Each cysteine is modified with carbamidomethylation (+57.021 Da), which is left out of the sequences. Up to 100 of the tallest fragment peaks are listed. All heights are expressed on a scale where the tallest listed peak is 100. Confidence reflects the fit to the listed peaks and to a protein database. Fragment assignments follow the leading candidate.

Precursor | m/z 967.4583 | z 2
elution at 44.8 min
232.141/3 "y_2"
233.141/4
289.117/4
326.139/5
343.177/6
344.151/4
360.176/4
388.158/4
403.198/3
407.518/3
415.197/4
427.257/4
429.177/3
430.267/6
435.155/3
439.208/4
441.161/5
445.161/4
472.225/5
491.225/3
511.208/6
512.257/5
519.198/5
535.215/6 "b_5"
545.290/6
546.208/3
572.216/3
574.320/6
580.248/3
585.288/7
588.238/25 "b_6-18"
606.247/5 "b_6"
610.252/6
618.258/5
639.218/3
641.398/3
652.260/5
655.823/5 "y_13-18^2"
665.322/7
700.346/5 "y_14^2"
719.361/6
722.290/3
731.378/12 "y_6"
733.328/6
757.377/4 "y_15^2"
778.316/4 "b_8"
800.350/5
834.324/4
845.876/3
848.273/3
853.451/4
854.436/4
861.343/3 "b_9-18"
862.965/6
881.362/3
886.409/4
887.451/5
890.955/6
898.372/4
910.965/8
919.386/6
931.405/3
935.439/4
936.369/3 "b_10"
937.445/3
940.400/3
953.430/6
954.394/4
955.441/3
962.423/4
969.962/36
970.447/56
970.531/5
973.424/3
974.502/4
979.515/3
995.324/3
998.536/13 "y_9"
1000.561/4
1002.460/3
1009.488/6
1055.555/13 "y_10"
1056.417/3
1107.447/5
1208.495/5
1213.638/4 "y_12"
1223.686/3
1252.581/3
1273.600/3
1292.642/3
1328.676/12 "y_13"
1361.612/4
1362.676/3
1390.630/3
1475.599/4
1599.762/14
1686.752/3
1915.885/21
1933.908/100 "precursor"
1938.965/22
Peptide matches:
1) FDASNAN[+0.9840]GTGPGLWDVVGR [0.99]
Chemical formula: C84H124N24O29
Monoisotopic mass: 1932.8966 Da
Mass error: +2.8 ppm
Intensity explained: 31%
Cleavages seen: 9 of 18
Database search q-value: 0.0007
Taxon: Caulobacter vibrioides
Residues the ladder does not order: F1-S4, P11-L13, W14-V17, G18-R19

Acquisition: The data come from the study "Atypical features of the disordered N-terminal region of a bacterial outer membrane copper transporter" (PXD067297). Derived from Caulobacter vibrioides NA1000. Recorded for this sample: strain: NA1000; medium: PYE. The digest was prepared with trypsin. The experiment used timsTOF Pro as its mass spectrometer.